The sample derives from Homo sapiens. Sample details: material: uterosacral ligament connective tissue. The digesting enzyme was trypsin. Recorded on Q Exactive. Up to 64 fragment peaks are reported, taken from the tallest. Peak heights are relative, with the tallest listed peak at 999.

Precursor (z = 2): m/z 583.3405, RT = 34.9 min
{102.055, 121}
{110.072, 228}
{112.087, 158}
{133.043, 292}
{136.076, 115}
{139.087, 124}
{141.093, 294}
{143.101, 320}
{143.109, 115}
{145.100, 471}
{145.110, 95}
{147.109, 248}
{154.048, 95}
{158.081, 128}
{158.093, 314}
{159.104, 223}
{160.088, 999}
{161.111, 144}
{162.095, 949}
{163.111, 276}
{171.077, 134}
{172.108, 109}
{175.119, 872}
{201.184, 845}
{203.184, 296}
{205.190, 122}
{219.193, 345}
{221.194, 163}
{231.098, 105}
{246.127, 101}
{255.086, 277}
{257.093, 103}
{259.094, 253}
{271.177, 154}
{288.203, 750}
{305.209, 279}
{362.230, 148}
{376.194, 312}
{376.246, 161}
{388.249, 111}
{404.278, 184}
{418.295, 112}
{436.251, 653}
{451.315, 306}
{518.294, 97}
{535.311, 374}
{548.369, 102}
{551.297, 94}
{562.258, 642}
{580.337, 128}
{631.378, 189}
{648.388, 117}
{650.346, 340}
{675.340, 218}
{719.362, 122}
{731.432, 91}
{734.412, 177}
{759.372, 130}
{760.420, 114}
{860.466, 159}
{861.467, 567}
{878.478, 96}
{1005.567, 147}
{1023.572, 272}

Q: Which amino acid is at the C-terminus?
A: Arginine, symbol R.

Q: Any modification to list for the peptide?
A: Yes (an iTRAQ 8-plex tag on the N-terminus).

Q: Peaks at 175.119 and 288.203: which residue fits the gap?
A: Measured gap 113.084 versus residue mass 113.084: a match to leucine or isoleucine (L/I).

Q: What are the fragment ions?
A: y1 at 175.119, y2 at 288.203, y4 at 518.294, y5 at 631.378, y6 at 760.420, b3 at 648.388, b5 at 878.478, y1-NH3 at 158.093, y2-NH3 at 271.177, b4-H2O at 731.432, b5-H2O at 860.466, immonium E at 102.055, immonium R-NH3 at 112.087

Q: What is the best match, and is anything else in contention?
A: [+304.2054]-TEITELR
ID confidence: 99%

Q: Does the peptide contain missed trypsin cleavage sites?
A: Zero.

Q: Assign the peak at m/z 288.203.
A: m/z 288.203 = y2; the last 2 residues (LR), charge 1+.

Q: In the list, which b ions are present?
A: b3 and b5.